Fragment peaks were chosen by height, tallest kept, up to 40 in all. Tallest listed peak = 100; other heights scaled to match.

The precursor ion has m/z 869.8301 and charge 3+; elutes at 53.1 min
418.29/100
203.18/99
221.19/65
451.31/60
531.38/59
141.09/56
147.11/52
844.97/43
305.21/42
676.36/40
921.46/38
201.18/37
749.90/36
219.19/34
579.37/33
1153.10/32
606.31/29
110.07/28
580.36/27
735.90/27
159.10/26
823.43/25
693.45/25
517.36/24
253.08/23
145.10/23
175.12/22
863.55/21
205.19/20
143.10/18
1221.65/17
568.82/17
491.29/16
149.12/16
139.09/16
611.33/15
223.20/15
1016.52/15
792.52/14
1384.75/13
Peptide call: (+304.21)-ILPHQQDTGGFFVAVLEK(+304.21) [0.99]
Bonds covered: 11 of 17
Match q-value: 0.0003
Species: Penaeus vannamei
Precursor neutral mass: 2606.468 Da
Order not shown by the fragments: P3-D7, T8-G10
Fragment matches:
b1 418.29
y1 451.31
b2 531.38
b10++ 676.36
b11++ 749.90
immonium H 110.07
y2 580.36
b12++ 823.43
y3 693.45
y5 863.55
b7++ 568.82
y4 792.52

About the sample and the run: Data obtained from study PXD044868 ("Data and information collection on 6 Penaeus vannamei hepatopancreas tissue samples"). The sample was taken from Penaeus vannamei. The sample: material: hepatopancreas; treatment: white spot syndrome virus infection; time: 12 h post infection. The protease here was trypsin. The measurements were made on Q Exactive HF.